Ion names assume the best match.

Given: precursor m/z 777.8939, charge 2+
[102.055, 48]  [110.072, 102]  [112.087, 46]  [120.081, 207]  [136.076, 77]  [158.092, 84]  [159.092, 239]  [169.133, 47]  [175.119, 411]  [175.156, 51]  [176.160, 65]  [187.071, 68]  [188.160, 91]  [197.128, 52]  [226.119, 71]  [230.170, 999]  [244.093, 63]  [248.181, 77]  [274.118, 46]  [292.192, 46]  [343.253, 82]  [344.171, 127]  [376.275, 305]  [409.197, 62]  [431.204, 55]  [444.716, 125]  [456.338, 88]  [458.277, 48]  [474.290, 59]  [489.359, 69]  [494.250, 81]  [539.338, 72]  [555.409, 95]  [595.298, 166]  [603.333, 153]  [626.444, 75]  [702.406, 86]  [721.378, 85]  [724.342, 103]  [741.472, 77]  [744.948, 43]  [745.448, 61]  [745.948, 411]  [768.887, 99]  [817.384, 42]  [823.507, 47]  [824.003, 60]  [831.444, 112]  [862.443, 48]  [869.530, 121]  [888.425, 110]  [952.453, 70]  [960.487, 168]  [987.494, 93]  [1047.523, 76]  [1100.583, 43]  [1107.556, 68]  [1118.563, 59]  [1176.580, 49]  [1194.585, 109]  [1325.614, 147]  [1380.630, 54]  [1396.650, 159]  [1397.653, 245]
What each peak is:
ion	m/z
y1	175.119
y4	595.298
y5	724.342
y7	952.453
b2	474.290
b3	603.333
b4	702.406
b5	831.444
b6	960.487
b7	1107.556
b8	1194.585
y1-NH3	158.092
y2-NH3	344.171
y3-NH3	431.204
b8-H2O	1176.580
precursor-H2O^2	768.887
Imm-E	102.055
Imm-R-NH3	112.087
Imm-F	120.081
Imm-W	159.092
cleaved tag	230.170
Matches:
#1 [TMT6plex]-PFEVEEFSWR: 0.99
Modified residues: a TMT 6/10/11-plex tag on the N-terminus; Monoisotopic mass: 1553.7717 Da; Explained intensity: 47%; Bond coverage: 8 of 9; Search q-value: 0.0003; Protein: Response regulator (DQK91_04805, A0A6P1ZK73); Neutral mass: 1553.773 Da

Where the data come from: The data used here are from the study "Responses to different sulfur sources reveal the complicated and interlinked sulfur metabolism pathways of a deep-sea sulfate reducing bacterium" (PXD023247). The sample was prepared from Oceanidesulfovibrio marinus. Peptides were produced with trypsin as the protease. The peptide ions were fragmented by HCD; the mass spectrometer was Q Exactive Plus.